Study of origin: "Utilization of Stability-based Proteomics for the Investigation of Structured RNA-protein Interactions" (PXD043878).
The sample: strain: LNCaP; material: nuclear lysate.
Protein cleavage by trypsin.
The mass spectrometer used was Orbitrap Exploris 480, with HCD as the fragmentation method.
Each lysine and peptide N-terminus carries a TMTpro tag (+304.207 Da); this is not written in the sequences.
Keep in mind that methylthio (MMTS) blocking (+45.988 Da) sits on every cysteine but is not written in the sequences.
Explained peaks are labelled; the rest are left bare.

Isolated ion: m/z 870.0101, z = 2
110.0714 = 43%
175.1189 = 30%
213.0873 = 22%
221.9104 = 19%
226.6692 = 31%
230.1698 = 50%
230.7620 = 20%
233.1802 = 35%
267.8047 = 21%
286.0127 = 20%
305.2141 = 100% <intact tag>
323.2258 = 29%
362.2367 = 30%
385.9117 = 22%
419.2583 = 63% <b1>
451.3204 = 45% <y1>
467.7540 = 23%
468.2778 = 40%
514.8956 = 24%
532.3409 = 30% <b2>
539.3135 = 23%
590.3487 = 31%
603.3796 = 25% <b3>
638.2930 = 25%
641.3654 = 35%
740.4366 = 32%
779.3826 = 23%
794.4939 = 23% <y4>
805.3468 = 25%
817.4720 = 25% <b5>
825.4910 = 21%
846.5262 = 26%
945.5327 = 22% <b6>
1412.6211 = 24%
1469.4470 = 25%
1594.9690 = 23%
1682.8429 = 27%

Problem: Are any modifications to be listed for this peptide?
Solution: None to report.

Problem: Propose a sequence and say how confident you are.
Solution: NIAVDQLTEK
Conf.: confident, 99%

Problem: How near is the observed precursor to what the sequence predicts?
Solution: Against the calculated m/z of 870.0134, the error is -3.8 ppm.

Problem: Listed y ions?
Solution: y1 and y4.

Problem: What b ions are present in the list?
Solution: b1, b2, b3, b5 and b6.